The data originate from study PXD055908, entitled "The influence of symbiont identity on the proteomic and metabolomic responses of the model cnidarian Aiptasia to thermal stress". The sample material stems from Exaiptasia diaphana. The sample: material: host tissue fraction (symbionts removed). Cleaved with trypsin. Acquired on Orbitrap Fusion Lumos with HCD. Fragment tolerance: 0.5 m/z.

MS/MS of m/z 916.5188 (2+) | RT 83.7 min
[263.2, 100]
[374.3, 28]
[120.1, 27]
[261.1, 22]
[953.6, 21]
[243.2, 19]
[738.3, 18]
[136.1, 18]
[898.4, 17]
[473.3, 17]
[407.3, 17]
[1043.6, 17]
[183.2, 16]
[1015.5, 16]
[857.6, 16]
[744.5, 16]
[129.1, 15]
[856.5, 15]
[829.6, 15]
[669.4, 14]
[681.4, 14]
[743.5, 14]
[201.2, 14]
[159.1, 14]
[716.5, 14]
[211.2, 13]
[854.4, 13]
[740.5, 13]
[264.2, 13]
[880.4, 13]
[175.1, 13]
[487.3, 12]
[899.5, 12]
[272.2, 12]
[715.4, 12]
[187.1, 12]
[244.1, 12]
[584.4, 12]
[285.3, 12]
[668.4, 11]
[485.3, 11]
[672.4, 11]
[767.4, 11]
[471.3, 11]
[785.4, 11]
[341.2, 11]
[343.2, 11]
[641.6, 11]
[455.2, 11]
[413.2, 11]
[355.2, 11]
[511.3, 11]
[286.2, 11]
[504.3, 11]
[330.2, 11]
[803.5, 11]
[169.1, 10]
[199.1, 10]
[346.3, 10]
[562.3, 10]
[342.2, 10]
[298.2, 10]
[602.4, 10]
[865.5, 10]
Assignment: ADVGQIGVNVPIPVPLPF (very strong)
Mods: none; Formula: C87H138N20O23; Mass error: -0.7 ppm; Source protein: methylmalonate-semialdehyde dehydrogenase (CoA acylating) (A0A913X591); Residues: 452-469; Protein's organism: Exaiptasia diaphana; Observed mass: 1831.023 Da; Specificity: one end was not made by the enzyme; Order taken from the database: A1-D2, V3-G4, G7-V8, P11-I12, P13-V14, P15-L16, P17-F18
Explained peaks:
263.2 → y2 +PF
473.3 → y4 +PL
669.4 → y6 +PV
187.1 → b2 +AD
343.2 → b4 +VG
471.3 → b5 +Q
584.4 → b6 +I
740.5 → b8 +GV
854.4 → b9 +N
953.6 → b10 +V
455.2 → y4-18
169.1 → b2-18
159.1 → a2
120.1 → imm. F